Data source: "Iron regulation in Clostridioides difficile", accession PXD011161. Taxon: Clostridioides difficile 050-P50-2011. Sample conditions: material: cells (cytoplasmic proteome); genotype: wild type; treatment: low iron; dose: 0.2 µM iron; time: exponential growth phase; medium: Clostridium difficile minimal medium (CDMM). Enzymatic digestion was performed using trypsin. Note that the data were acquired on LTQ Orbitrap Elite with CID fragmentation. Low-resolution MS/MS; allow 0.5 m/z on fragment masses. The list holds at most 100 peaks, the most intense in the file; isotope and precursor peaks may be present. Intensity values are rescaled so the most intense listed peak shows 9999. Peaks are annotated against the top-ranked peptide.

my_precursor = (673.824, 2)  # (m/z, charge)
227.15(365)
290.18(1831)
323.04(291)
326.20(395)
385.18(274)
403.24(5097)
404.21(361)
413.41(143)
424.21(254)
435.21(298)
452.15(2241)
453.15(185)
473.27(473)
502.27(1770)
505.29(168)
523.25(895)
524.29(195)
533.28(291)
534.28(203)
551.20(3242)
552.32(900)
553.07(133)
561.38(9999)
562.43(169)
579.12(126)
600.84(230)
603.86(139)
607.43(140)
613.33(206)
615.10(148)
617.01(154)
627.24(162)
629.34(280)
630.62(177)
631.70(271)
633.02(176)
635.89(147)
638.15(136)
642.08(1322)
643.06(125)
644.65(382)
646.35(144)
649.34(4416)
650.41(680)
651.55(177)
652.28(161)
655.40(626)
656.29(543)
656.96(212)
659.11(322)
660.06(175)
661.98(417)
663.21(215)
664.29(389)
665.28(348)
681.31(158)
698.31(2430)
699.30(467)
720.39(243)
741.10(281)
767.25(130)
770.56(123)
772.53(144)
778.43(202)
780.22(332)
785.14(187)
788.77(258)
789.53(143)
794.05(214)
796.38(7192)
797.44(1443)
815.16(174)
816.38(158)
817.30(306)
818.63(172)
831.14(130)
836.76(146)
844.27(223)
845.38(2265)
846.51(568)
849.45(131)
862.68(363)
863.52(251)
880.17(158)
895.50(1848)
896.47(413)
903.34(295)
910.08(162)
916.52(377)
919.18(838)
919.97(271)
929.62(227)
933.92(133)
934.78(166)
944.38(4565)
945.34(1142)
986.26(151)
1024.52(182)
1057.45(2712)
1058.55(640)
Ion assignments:
| m/z | ion |
|---|---|
| 290.18 | y2 |
| 403.24 | y3 |
| 502.27 | y4 |
| 649.34 | y5 |
| 796.38 | y6 |
| 895.50 | y7 |
| 561.38 | y9^2+ |
| 323.04 | b3 |
| 452.15 | b4 |
| 551.20 | b5 |
| 698.31 | b6 |
| 845.38 | b7 |
| 944.38 | b8 |
| 1057.45 | b9 |
| 385.18 | y3-H2O |
| 778.43 | y6-H2O |
| 435.21 | b4-NH3 |
| 533.28 | b5-H2O |
| 424.21 | a4 |
| 523.25 | a5 |
| 817.30 | a7 |
| 404.21 | y3 isotope |
| 453.15 | b4 isotope |
| 552.32 | b5 isotope |
| 650.41 | y5 isotope |
| 699.30 | b6 isotope |
| 797.44 | y6 isotope |
| 846.51 | b7 isotope |
| 896.47 | y7 isotope |
| 945.34 | b8 isotope |
| 1058.55 | b9 isotope |
Assignment: [Gln->pyro-Glu]-QNPEVM[Oxidation]FVIDR
Assignment confidence: 99%
Other contenders: n/a
Modified residues: cyclisation to pyroglutamate on the N-terminus and oxidation on M6 | Formula: C59H91N15O19S | Monoisotopic mass: 1345.6336 Da | Matched intensity: 77% | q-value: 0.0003 | Neutral mass: 1345.633 Da